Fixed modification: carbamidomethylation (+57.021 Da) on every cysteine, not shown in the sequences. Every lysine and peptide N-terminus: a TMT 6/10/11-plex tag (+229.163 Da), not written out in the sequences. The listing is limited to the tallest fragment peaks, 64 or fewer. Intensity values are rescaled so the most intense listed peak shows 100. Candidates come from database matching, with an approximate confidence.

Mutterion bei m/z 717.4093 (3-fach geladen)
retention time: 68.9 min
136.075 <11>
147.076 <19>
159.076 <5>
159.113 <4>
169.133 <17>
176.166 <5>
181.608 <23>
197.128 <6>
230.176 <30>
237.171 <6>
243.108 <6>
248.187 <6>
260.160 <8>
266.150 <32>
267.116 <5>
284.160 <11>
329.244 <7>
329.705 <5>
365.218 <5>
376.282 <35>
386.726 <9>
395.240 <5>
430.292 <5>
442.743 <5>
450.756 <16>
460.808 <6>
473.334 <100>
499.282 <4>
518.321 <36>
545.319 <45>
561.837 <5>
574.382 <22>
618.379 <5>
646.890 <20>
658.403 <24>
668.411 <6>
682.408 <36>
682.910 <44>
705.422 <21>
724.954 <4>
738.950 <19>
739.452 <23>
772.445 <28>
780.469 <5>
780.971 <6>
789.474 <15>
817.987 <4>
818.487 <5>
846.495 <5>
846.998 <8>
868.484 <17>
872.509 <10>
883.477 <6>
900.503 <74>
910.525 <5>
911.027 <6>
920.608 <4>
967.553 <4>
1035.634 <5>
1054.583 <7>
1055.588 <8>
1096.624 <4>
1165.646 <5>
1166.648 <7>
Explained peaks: imm Y 136.075, y2²⁺ 237.171, b1 329.244, y1 376.282, b2 430.292, y2 473.334, b3 545.319, y3 574.382, b4 658.403, y4 705.422, b5 772.445, y5 868.484, a6 872.509, b6-NH3 883.477, b6 900.503, y6 967.553, y7 1054.583, y7 isotope 1055.588, b8 1096.624, b9-H2O 1165.646, b9-NH3 1166.648
Matches:
1) VTDLNQPVSVYMTPK (confidence 99%)
Modified residues: only the fixed ones
Elemental formula: C91[13C]8H162N20[15N]2O28S
Theoretical neutral mass: 2149.1859 Da
Explained intensity: 47%
Backbone bonds with an ion: 13 of 14
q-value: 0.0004
From protein: Inosine-5'-monophosphate dehydrogenase (guaB, P0ADG8)
Residues: 142-156
Species: Escherichia coli
Measured neutral mass: 2149.206 Da
Peptide ends: one end was not made by the enzyme

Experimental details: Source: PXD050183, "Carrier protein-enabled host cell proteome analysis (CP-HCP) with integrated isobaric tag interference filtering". Taxonomy: Escherichia coli. The study tests how a high-abundance recombinant protein (BSA) interferes with quantification of E. coli host cell proteins in TMT-multiplexed carrier-proteome experiments. It compares MS2 and MS3 (SPS with real-time search) acquisition methods and introduces an interference detection channel to flag co-isolation and co-fragmentation. Conditions of this sample: strain: DH5-alpha; material: cell lysate digest; medium: LB broth. Enzyme used for proteolysis: trypsin. Fragmentation was carried out by HCD, with Orbitrap Fusion as the instrument.